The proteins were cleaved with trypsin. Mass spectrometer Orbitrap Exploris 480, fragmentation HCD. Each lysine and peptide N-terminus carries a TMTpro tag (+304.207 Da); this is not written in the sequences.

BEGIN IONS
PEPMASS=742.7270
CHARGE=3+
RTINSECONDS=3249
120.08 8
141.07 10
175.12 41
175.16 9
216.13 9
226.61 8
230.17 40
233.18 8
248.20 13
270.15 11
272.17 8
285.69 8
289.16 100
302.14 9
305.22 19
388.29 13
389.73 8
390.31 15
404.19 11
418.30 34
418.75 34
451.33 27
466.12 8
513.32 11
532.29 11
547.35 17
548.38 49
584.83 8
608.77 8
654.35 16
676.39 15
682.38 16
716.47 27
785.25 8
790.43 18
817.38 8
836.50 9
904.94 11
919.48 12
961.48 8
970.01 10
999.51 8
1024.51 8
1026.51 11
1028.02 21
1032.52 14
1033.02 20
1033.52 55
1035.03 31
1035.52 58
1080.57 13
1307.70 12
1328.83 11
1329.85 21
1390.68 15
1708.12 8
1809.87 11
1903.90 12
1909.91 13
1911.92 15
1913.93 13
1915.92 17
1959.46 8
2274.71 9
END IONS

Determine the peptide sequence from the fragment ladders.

Precursor m/z 742.7270 at 3+ works out to 2225.159 Da neutral mass.

y series from the C-terminal end, starting value H2O + H+ (19.018):
y1 175.12: +156.10 = R
y 289.16: +114.04 = maybe N, or G + G
y 404.19: +115.03 = D
y 836.50: +432.31 = K(+304.21)
y 1080.57: +244.07 = a gap that fits D + E, or M(+15.99) + P (order open)
y 1307.70: +227.13 = a gap that fits A + R, or L/I + N, or Q + V (order open)
Interval from the last y ion to the full peptide (MH+): 918.47 = a gap that this step does not resolve

b ions, from the N-terminus, starting at a proton (1.007):
b1 418.30: +417.29 = L/I with the terminal +304.21
b2 547.35: +129.05 = E
b3 676.39: +129.04 = E
b4 790.43: +114.04 = N
b5 919.48: +129.05 = E
b6 1033.52: +114.04 = N
b 1390.68: +357.16 = a gap that this step does not resolve

Joining the ladders at b 1033.52 and y 1080.57: 113.08 = L/I

Sequence with mass gaps: LEENENL(244.07 Da)KD(114.04 Da)R. Leu and Ile weigh the same, so both are written L.

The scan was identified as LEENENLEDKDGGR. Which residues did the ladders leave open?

244.07 Da is ED, whose residues add up to 244.070.
114.04 Da is GG, whose residues add up to 114.043.
The peptide's calculated mass is 2225.142 Da.

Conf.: near certain
Peak labels: 175.12 = y1, 289.16 = y3, 404.19 = y4, 836.50 = y5, 418.75 = y5 2+, 1080.57 = y7, 1307.70 = y9, 654.35 = y9 2+, 904.94 = y13 2+, 418.30 = b1, 547.35 = b2, 676.39 = b3, 790.43 = b4, 919.48 = b5, 1033.52 = b6, 1390.68 = b9, 390.31 = a1, 305.22 = whole tag